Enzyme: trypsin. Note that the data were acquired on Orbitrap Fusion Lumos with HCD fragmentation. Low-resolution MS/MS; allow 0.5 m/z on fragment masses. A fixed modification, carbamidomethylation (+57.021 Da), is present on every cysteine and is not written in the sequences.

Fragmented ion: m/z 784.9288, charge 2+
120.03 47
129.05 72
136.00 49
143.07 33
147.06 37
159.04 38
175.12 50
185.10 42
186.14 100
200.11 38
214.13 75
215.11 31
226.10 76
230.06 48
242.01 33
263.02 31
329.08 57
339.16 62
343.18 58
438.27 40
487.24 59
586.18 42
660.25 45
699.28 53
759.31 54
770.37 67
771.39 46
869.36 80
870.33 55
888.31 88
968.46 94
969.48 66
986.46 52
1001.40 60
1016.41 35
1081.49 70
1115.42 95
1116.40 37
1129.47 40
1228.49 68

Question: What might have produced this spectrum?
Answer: DM(ox)PQIVVAIVPTNR [99%]

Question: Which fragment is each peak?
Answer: 175.12 y1, 263.02 b2, 487.24 y4, 586.18 y5, 699.28 y6, 770.37 y7, 869.36 y8, 968.46 y9, 969.48 y9 isotope, 1081.49 y10

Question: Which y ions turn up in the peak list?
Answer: y1, y4, y5, y6, y7, y8, y9 and y10.